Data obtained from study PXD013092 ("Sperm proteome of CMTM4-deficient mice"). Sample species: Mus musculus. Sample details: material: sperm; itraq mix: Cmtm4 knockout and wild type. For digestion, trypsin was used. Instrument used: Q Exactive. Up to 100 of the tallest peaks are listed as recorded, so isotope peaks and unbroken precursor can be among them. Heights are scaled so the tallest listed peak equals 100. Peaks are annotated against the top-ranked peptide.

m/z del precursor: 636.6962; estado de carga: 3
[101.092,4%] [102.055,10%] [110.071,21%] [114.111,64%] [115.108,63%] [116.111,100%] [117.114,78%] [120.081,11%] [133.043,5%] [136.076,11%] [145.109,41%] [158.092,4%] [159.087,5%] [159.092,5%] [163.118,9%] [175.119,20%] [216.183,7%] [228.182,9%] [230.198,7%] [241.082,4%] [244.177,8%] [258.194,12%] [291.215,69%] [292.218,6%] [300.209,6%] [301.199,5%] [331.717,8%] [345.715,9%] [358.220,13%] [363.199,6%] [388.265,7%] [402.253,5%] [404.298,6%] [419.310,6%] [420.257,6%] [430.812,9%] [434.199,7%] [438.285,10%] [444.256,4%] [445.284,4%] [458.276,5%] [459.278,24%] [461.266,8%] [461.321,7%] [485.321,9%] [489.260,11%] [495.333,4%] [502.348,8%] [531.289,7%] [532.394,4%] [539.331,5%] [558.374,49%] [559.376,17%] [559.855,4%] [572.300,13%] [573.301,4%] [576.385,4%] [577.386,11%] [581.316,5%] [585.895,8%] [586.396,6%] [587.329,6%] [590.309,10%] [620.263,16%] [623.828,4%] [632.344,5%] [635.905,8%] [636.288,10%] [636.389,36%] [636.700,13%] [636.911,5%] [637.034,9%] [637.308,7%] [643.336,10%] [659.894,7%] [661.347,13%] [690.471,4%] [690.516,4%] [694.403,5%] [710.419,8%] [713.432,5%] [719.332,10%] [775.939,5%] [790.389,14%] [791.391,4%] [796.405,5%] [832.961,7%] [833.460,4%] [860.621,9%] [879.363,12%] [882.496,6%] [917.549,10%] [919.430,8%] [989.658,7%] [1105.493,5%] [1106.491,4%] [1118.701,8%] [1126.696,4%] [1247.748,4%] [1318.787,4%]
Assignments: -
ID: no confident match
Observed mass: 1907.067 Da